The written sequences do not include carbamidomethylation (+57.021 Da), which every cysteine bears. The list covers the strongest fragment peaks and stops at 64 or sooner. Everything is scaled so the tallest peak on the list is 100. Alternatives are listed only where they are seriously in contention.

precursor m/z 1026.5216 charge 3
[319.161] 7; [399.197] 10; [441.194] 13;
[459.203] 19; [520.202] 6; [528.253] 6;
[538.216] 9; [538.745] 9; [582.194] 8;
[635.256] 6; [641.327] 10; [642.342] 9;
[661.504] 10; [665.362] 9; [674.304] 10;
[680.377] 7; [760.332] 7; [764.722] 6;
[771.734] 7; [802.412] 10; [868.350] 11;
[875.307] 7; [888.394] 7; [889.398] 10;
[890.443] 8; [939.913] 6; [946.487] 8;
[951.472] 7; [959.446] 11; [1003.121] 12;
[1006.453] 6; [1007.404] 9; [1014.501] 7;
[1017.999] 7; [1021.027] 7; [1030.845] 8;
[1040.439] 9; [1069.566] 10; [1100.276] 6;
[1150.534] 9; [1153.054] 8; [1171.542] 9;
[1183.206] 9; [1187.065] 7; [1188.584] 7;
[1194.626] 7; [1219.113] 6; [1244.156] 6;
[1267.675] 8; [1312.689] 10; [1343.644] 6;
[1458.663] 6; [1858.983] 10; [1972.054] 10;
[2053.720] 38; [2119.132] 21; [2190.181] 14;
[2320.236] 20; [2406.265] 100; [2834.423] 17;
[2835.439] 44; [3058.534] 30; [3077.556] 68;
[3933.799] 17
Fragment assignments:
p 3077.556
y25 2835.439
y18 2119.132
b4 459.203
y19 2190.181
b4-H2O 441.194
b9 959.446
y5 641.327
y16 1858.983
y17 1972.054
b7 760.332
b8 888.394
y11^2 680.377
y21-NH3^2 1194.626
y22-NH3^2 1244.156
b22^2 1219.113
Assignment: LESEDVSQAFLEAVAEEKPHVKPYFSK
Assignment confidence: good, 90%
Modified residues: none
Chemical formula: C140H213N33O45
Theoretical neutral mass: 3076.5393 Da
Precursor mass error: +1.2 ppm
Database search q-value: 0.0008
Source protein: Isoform Del-1790 of Myosin light chain kinase, smooth muscle (MYLK, Q15746-6)
Neutral mass: 3076.543 Da
Order taken from the database: L1-E2, S3-E4, D5-S7, E12-E16, E17-K22, P23-K27

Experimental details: Biological source: Homo sapiens. The proteins were cleaved with trypsin. Instrument for these spectra: timsTOF Pro. Charge deconvolution was applied to those fragments whose charge was readable.